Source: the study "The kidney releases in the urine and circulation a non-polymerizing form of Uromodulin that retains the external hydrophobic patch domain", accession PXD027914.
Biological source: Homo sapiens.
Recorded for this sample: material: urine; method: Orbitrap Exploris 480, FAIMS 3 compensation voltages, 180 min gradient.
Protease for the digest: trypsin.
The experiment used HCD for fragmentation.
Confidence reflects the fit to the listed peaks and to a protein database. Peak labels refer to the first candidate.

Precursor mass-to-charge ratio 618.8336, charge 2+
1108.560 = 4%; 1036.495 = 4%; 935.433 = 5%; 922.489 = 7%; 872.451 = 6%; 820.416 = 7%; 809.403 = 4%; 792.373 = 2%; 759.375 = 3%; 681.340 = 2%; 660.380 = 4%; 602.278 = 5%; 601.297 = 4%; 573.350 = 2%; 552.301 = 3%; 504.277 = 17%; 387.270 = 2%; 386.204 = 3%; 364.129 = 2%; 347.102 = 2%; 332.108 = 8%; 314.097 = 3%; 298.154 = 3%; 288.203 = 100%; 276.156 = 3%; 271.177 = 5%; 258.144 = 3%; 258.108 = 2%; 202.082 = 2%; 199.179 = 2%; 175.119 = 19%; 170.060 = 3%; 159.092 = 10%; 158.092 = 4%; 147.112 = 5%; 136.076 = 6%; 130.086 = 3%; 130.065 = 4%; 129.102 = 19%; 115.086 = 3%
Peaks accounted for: y1 147.112; y2 276.156; y4 552.301; y5 681.340; y6 809.403; y7 922.489; y8 1108.560; y1-H2O 129.102; y1-NH3 130.086; y2-H2O 258.144; y6-NH3 792.373; b2-NH3 298.154; imm Y 136.076; imm W 159.092
Plausible peptides:
1. KWIQEYLEK (confidence 0.99)
Mods: none
Elemental formula: C59H89N13O16
Species: Homo sapiens
Observed mass: 1235.653 Da
Cleavage: one end was not made by the enzyme
Order not fixed by the main ion series: Y6-L7